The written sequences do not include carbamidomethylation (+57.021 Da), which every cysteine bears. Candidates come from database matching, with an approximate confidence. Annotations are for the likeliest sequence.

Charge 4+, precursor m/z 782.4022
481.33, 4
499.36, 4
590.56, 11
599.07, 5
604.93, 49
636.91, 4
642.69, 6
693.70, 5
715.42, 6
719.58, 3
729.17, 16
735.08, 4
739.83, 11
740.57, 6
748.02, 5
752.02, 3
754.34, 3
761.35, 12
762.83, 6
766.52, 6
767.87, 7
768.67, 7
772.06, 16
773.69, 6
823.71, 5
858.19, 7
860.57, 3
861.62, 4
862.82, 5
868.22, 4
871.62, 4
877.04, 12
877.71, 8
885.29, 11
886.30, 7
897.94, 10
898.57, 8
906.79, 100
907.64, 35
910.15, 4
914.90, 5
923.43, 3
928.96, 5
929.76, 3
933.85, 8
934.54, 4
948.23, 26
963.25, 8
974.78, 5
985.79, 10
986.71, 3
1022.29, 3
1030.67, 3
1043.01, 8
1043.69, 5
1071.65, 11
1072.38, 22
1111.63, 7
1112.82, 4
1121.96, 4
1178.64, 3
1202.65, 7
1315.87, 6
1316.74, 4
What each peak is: 729.17 (y13++), 858.19 (y15++), 906.79 (y16++), 604.93 (y16+++), 963.25 (y17++), 1043.01 (y18++), 1071.65 (y19++), 877.04 (y23+++), 948.23 (y26+++), 499.36 (b6), 1202.65 (b12), 481.33 (b6-H2O), 897.94 (y16-H2O++ or y16-NH3++), 985.79 (y27+++ or b10)
Proposed peptide: ATLGGVCLNVGCIPSK(carb)ALINAGHRYENAK, highly likely, 85%
Modifications: carbamylation on K16
Theoretical neutral mass: 3125.5863 Da
Error: -2.1 ppm
Matched intensity: 45%
Backbone bonds with an ion: 8 of 28
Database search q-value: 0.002
From protein: Dihydrolipoyl dehydrogenase (pdhD, P21880)
Protein positions: 41-69
Observed mass: 3125.580 Da
Order taken from the database: A1-L3, G4-V6, C7-V10, S15-K16, A17-K29

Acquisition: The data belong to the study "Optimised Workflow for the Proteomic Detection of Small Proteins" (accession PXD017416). The sample was obtained from Bacillus subtilis subsp. subtilis str. 168. Experimental condition: strain: 168 trp+; material: cells; extract: Lys-C digest; method: LTQ Orbitrap Elite, CID. The fragmentation method was CID. Expect fragment mass errors of up to 0.5 m/z.